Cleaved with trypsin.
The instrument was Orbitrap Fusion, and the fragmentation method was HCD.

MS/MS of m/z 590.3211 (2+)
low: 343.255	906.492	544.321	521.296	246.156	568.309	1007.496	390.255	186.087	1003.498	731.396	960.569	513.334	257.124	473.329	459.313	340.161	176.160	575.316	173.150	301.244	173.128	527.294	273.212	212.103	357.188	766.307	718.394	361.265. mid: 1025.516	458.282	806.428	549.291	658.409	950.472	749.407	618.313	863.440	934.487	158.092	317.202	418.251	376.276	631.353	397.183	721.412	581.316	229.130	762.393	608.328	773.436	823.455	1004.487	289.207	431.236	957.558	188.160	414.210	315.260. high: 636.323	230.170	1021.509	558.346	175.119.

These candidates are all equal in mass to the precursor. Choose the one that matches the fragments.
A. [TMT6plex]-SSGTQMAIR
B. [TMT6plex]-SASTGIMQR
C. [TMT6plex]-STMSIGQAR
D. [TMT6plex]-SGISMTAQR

Candidate C. Ion types: b and y; matched: 3 for A, 3 for B, 14 for C and 4 for D.

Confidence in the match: 99%
Annotated peaks: 175.12 = y1+; 246.16 = y2+; 431.24 = y4+; 544.32 = y5+; 631.35 = y6+; 762.39 = y7+; 863.44 = y8+; 317.20 = b1+; 418.25 = b2+; 549.29 = b3+; 636.32 = b4+; 749.41 = b5+; 806.43 = b6+; 934.49 = b7+; 158.09 = y1-NH3+; 229.13 = y2-NH3+; 357.19 = y3-NH3+; 414.21 = y4-NH3+; 527.29 = y5-NH3+; 618.31 = b4-H2O+; 731.40 = b5-H2O+; 289.21 = a1+; 390.26 = a2+; 521.30 = a3+; 608.33 = a4+; 721.41 = a5+; 906.49 = a7+; 581.32 = p-H2O++; 186.09 = int GQ; 257.12 = int GQA; 230.17 = whole tag